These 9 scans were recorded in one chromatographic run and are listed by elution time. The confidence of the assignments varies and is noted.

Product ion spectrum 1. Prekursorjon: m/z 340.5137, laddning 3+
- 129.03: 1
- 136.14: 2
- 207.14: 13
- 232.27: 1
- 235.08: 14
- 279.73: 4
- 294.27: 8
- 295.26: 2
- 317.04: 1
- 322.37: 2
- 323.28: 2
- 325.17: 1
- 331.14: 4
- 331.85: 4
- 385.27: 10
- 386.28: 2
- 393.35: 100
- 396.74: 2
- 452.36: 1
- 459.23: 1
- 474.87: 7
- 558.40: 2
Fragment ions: {"558.40": "y6+", "279.73": "y6++", "393.35": "y8++", "474.87": "y9++", "235.08": "b2+", "207.14": "a2+"}
Best hit: AYVKGPGN[Deamidated]GR
Chance of being right: 0.65
Alternative assignments: other (0.35)

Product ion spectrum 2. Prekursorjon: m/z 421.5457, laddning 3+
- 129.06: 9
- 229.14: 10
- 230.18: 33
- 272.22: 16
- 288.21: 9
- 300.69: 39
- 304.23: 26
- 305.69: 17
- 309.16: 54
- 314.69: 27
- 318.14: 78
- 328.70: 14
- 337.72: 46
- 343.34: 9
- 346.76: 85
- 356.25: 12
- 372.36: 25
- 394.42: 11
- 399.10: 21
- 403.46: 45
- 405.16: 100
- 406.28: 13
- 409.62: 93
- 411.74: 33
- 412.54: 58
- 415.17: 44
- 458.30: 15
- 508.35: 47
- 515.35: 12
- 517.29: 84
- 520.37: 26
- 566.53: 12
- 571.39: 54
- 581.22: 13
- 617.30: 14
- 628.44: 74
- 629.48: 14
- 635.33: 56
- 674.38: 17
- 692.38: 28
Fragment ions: {"304.23": "y2+", "405.16": "y3+", "520.37": "y4+", "635.33": "y5+", "318.14": "y5++", "692.38": "y6+", "346.76": "y6++", "403.46": "y7++", "517.29": "y9++", "581.22": "y10++", "230.18": "b2+", "343.34": "b3+", "458.30": "b4+", "571.39": "b5+", "628.44": "b6+", "314.69": "b6++", "372.36": "b7++", "617.30": "y5-H2O+", "674.38": "y6-H2O+", "394.42": "y7-H2O++", "305.69": "b6-H2O++", "406.28": "y3+ 13C", "629.48": "b6+ 13C"}
Best hit: TKIDLGN[Deamidated]DTER
Chance of being right: 0.98
Alternative assignments: none close
Elemental formula: C51H87N15O22 | Error: +0.2 ppm

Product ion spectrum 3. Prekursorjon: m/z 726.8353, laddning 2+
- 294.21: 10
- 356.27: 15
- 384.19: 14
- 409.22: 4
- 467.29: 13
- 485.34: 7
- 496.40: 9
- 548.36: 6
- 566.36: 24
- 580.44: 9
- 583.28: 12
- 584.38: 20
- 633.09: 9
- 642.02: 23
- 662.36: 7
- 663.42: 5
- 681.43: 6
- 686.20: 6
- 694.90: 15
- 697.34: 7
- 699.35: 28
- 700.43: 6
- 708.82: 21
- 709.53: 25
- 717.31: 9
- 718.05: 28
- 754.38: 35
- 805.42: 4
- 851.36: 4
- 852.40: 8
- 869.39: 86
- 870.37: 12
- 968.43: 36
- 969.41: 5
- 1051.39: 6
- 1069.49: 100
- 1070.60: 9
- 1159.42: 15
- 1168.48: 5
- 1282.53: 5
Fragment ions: {"294.21": "y2+", "409.22": "y3+", "496.40": "y4+", "583.28": "y5+", "697.34": "y6+", "754.38": "y7+", "869.39": "y8+", "968.43": "y9+", "1069.49": "y10+", "1168.48": "y11+", "1282.53": "y13+", "642.02": "y13++", "384.19": "b5+", "485.34": "b6+", "584.38": "b7+", "699.35": "b8+", "1159.42": "b13+", "851.36": "y8-H2O+", "1051.39": "y10-H2O+", "467.29": "b6-H2O+", "566.36": "b7-H2O+", "681.43": "b8-H2O+", "356.27": "a5+", "852.40": "b10-H2O+ or y8-NH3+", "718.05": "parent-H2O++", "700.43": "b8+ 13C", "969.41": "y9+ 13C", "1070.60": "y10+ 13C"}
Best hit: GIGGVTVDGNSSDM[Oxidation]K
Chance of being right: 0.99
Alternative assignments: none close
Elemental formula: C57H97N17O25S | Error: -0.1 ppm

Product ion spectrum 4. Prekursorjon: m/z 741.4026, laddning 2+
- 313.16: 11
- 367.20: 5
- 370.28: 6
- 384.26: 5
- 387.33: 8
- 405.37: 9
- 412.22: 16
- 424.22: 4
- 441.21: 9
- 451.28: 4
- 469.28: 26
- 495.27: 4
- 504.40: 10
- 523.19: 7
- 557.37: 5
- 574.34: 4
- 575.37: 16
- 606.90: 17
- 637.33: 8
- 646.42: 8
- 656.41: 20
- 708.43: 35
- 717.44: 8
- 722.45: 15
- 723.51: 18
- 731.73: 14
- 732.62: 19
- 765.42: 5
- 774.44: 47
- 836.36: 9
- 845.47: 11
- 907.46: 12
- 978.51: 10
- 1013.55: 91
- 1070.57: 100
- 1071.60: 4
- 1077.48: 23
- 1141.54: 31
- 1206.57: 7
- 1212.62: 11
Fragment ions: {"405.37": "y3+", "504.40": "y4+", "575.37": "y5+", "646.42": "y6+", "717.44": "y7+", "774.44": "y8+", "845.47": "y9+", "1013.55": "y11+", "1070.57": "y12+", "1141.54": "y13+", "1212.62": "y14+", "606.90": "y14++", "656.41": "y15++", "412.22": "b5+", "469.28": "b6+", "637.33": "b8+", "708.43": "b9+", "765.42": "b10+", "836.36": "b11+", "907.46": "b12+", "978.51": "b13+", "1077.48": "b14+", "1206.57": "b15+", "557.37": "y5-H2O+", "451.28": "b6-H2O+", "313.16": "a4+", "384.26": "a5+", "441.21": "a6+", "732.62": "parent-H2O++", "1071.60": "y12+ 13C"}
Best hit: VAVAAGPAAGAAAVEEK
Chance of being right: 0.99
Alternative assignments: none close
Elemental formula: C64H108N18O22 | Error: +1.4 ppm

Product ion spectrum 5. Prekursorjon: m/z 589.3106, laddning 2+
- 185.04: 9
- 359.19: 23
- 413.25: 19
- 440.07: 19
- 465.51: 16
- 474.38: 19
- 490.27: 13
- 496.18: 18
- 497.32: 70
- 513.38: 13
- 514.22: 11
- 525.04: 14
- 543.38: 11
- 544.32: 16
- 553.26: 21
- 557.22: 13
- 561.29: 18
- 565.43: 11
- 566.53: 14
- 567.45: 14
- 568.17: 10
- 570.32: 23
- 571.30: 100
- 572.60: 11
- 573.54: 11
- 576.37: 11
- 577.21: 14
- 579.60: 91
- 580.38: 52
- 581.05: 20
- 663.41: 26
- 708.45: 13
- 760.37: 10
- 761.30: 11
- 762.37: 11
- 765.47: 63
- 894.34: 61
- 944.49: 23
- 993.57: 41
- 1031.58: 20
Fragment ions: {"708.45": "y6+", "765.47": "y7+", "894.34": "y8+", "993.57": "y9+", "497.32": "y9++", "185.04": "b2+", "413.25": "b4+", "944.49": "b9+", "1031.58": "b10+", "565.43": "b6-H2O+"}
Best hit: AIVEGIN[Deamidated]M[Oxidation]VSK
Chance of being right: 0.95
Alternative assignments: none close
Elemental formula: C50H88N12O18S | Error: +0.5 ppm

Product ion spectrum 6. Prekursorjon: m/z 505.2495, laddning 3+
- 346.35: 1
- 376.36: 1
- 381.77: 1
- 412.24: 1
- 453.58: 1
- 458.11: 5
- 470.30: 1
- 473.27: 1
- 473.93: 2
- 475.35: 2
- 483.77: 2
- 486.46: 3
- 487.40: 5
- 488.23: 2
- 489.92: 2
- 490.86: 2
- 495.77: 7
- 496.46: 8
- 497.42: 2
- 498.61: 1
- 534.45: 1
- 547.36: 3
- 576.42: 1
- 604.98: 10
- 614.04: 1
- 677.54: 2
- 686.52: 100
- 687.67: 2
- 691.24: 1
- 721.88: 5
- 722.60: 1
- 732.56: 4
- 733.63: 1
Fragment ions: {"473.93": "y9++", "547.36": "y10++", "604.98": "y11++", "686.52": "y12++", "458.11": "y12+++", "721.88": "y13++"}
Best hit: AAYDFALAN[Deamidated]GM[Oxidation]KPK
Chance of being right: 0.95
Alternative assignments: none close
Elemental formula: C68H104N16O21S | Error: -1.1 ppm

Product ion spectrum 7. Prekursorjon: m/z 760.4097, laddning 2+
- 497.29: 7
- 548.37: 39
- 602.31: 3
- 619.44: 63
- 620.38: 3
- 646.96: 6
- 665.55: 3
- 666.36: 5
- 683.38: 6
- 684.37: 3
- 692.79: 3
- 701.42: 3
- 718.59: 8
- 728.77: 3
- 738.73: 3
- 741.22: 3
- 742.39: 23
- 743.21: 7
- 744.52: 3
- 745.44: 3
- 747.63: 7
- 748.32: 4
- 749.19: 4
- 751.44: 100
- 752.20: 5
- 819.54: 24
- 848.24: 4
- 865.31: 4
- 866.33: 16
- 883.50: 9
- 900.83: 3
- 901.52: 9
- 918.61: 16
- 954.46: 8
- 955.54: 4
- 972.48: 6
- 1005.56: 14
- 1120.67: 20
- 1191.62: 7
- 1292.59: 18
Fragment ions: {"548.37": "y4+", "619.44": "y5+", "718.59": "y6+", "819.54": "y7+", "918.61": "y8+", "1005.56": "y9+", "1120.67": "y10+", "1191.62": "y11+", "1292.59": "y12+", "646.96": "y12++", "602.31": "b6+", "901.52": "b9+", "972.48": "b10+", "497.29": "b5-H2O+", "683.38": "b7-H2O+", "883.50": "b9-H2O+", "954.46": "b10-H2O+", "751.44": "parent-H2O++", "620.38": "y5+ 13C"}
Best hit: QVTAN[Deamidated]SVTVAPYIR
Chance of being right: 0.99
Alternative assignments: none close
Elemental formula: C67H110N18O22 | Error: +0.4 ppm

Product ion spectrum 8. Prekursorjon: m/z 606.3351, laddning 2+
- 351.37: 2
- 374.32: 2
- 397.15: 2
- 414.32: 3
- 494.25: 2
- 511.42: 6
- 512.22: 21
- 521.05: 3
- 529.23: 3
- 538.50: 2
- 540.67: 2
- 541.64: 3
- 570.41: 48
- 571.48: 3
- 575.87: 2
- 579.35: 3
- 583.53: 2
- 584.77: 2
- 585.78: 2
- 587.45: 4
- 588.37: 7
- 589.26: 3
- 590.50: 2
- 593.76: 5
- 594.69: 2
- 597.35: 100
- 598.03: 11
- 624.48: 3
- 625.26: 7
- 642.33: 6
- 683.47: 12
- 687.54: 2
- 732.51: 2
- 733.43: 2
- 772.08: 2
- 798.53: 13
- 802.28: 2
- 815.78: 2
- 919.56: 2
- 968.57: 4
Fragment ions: {"570.41": "y5+", "683.47": "y6+", "798.53": "y7+", "968.57": "y9+", "414.32": "b4+", "529.23": "b5+", "642.33": "b6+", "512.22": "b5-NH3+", "625.26": "b6-NH3+", "597.35": "parent-H2O++", "571.48": "y5+ 13C"}
Best hit: QN[Deamidated]GLDIPVNLK
Chance of being right: 0.95
Alternative assignments: none close
Elemental formula: C53H90N14O18 | Error: -0.1 ppm

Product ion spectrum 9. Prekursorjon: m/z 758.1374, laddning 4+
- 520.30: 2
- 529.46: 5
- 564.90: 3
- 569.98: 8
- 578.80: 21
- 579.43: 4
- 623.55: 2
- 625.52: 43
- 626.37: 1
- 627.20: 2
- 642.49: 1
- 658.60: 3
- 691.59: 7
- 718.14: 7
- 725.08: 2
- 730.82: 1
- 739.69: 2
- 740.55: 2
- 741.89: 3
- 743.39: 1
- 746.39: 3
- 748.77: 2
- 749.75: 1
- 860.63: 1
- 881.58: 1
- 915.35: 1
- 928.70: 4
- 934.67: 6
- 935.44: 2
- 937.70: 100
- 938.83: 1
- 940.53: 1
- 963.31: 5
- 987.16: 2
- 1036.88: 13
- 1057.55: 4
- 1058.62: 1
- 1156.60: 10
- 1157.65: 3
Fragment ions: {"937.70": "y16++", "625.52": "y16+++", "1036.88": "y18++", "691.59": "y18+++", "1057.55": "b11+", "1156.60": "b12+", "578.80": "b12++", "569.98": "b12-H2O++", "1058.62": "b11+ 13C", "1157.65": "b12+ 13C"}
Best hit: GGTATVDKIDVVPN[Deamidated]GWGTPLEVFEHVYK
Chance of being right: 0.70
Alternative assignments: other (0.30)

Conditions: The sample was taken from Bacteroides thetaiotaomicron. Bacteroides thetaiotaomicron strain 3731 was grown on seaweed-derived carrageenan or galactose as the sole carbon source, in triplicate. Soluble, secreted and membrane proteomes were enriched and analysed by LC-MS/MS to find proteins used in seaweed polysaccharide degradation. Conditions of this sample: strain: 3731. Proteins were proteolysed with trypsin. Acquisition: CID on LTQ Orbitrap Classic. Fragments were measured at unit resolution, so match them within 0.5 m/z.